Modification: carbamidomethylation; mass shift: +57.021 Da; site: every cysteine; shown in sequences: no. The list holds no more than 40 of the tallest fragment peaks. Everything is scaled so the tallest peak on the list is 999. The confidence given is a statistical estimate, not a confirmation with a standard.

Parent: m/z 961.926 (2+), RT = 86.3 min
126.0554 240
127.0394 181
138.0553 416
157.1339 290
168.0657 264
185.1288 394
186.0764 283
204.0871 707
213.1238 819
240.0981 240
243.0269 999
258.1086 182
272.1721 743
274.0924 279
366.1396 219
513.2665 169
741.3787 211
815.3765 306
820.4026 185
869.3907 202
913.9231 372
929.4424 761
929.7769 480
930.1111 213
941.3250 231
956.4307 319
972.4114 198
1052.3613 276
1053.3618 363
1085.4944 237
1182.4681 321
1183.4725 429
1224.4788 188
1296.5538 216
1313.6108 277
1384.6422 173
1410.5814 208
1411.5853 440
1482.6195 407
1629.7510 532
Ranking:
1. AIEQADLLQEEDES[+79.9663]PR (confidence 90%)
Theoretical neutral mass: 1921.8306 Da
Share of listed intensity explained: 26%
Bonds covered: 5 of 15
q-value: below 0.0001
Protein match: AP-1 complex subunit sigma-1A (AP1S1, P61966)
Position in protein: 134-149
Taxon: Homo sapiens
Neutral mass: 1921.837 Da
Ions assigned:
a2	157.1339
b2	185.1288
y2	272.1721
b5	513.2665
b7	741.3787
y7	941.3250
y8-17	1052.3613
y8-17 isotope	1053.3618
y9	1182.4681
y9 isotope	1183.4725
y11	1410.5814

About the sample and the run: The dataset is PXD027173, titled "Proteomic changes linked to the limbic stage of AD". Species sampled: Homo sapiens. Conditions of this sample: material: brain tissue, entorhinal cortex; clinical group: Alzheimer's disease (Braak stage III-IV); extract: Fe(III)-IMAC phosphopeptide enrichment. The digesting enzyme was trypsin. Instrument: Q Exactive HF (fragmentation by HCD).